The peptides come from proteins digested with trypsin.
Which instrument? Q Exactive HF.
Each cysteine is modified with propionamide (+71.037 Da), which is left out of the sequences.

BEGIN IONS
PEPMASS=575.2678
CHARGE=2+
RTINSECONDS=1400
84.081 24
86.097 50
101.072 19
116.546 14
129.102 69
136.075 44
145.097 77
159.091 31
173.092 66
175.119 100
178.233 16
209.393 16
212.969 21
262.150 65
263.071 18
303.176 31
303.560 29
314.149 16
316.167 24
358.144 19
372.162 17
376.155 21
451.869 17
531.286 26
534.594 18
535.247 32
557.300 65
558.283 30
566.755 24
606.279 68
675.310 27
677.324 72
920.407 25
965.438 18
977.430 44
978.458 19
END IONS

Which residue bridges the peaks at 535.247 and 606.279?
Between the peaks lies a gap of 71.032, matching alanine (A), for which the residue mass is 71.037.

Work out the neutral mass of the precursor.
1148.521 Da; that is (m/z − 1.00728) times 2.

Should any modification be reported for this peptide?
No, none.

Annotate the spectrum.
175.119 y1, 262.150 y2, 535.247 y5, 606.279 y6, 677.324 y7, 920.407 y9, 977.430 y10, 173.092 b2, 145.097 a2, 566.755 precursor-NH3++, 372.162 internal-AGGW, 159.091 immonium W

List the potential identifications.
- TAGGWAAASDSR, 99%

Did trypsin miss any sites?
None were missed.

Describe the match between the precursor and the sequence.
The calculated m/z equals 575.2678; accordingly, the error equals 0.0 ppm.

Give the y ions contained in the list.
y1, y2, y5, y6, y7, y9 and y10.